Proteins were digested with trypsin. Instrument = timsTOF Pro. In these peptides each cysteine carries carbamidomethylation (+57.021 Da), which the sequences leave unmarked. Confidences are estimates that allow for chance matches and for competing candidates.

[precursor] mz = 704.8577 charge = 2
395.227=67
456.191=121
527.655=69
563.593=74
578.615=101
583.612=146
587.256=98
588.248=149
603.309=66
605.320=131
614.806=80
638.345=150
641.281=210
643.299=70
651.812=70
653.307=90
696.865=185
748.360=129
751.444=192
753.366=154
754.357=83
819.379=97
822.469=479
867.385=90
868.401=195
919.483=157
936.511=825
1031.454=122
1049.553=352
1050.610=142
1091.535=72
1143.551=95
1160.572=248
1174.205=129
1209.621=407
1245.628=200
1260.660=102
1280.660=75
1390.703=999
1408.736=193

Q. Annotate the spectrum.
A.
936.511  y8
822.469  y7
1209.621  y10
868.401  b8-NH3
751.444  y6
919.483  y8-NH3
753.366  b7-H2O
638.345  y5
605.320  y10++
1031.454  b9-NH3
456.191  b4-NH3
587.256  b5
1143.551  b10-H2O
754.357  b7-NH3
1280.660  y11

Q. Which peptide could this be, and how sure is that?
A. QACLNAINYLTK, confident

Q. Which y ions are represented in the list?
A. y5, y6, y7, y8, y10 and y11.

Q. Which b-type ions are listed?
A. b5.

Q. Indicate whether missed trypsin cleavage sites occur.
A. No, none.

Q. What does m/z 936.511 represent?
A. m/z 936.511 corresponds to y8, i.e. the last 8 residues (NAINYLTK), charge 1+.